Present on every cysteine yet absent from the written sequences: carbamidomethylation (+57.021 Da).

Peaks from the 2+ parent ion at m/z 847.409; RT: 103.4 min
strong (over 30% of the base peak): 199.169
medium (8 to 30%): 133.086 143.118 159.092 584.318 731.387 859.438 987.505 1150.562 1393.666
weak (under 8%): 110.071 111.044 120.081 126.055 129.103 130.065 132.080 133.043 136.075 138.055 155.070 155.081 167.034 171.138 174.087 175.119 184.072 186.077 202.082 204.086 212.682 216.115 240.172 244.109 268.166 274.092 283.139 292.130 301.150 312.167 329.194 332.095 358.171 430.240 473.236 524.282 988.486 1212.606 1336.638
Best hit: SNVGWYQQFPGTGPR
Confidence in the match: very strong, 99%
Other contenders: none found
Formula: C77H108N22O22 | Monoisotopic mass: 1692.8009 Da | Cleavages seen: 11 of 14 | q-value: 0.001 | Species: Canis lupus | Precursor neutral mass: 1692.803 Da
Ions assigned:
175.12: y1
329.19: y3
430.24: y4
584.32: y6
731.39: y7
859.44: y8
987.51: y9
1150.56: y10
1336.64: y11
1393.67: y12
202.08: b2
301.15: b3
358.17: b4
312.17: y3-17
184.07: b2-18
283.14: b3-18
174.09: a2
155.08: int PG
216.12: int GW-28
244.11: int GW
292.13: int YQ
120.08: imm F
136.08: imm Y
159.09: imm W

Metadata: Sample source (organism): Canis lupus familiaris. Sample conditions: material: serum; extract: SCX elution 100 mM NH4HCO3. The enzyme used for digestion was trypsin. Instrument | Q Exactive.